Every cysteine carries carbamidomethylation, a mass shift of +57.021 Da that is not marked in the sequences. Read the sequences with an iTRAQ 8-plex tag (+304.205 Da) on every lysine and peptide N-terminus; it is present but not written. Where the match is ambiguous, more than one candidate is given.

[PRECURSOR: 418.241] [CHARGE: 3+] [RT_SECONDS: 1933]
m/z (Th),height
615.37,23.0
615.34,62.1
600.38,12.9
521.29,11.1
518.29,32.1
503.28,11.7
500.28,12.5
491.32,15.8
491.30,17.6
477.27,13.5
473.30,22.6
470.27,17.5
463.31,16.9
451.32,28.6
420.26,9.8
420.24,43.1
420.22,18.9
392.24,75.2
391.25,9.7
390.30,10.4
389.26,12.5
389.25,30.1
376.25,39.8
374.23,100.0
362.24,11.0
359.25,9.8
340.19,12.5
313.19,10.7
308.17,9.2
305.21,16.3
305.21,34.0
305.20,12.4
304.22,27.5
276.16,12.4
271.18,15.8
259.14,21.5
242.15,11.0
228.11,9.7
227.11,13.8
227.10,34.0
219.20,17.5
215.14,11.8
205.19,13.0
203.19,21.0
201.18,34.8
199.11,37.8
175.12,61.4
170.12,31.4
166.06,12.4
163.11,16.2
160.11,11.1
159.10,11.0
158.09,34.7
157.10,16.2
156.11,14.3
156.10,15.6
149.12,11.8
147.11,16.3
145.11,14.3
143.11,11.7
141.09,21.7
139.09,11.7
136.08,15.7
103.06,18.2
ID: SVFPELTR (prob. 99%)
Mods: only the fixed ones
Elemental formula: C50[13C]7H93N14[15N]O16
Calculated monoisotopic mass: 1251.7130 Da
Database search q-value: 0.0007
Source protein: Titin (TTN, A0ABI8A553)
Location: 34626-34633
Protein's organism: Felis catus
Neutral mass: 1251.701 Da
Residues the ladder does not order: none
Fragment annotation:
ion	m/z
y1-NH3	158.09
y1	175.12
y2-NH3	259.14
y2	276.16
intact tag	305.21
y5^2+	308.17
int. PEL	340.19
y3	389.25
b1	392.24
a2	463.31
b2-H2O	473.30
b2	491.32
y4-H2O	500.28
y4	518.29
y5	615.34

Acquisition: Sample organism: Felis catus. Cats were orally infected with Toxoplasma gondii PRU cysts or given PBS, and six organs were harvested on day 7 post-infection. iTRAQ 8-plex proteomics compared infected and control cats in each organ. Conditions of this sample: time: 7 days post-infection. The digestion used trypsin. Instrument for these spectra: TripleTOF 5600.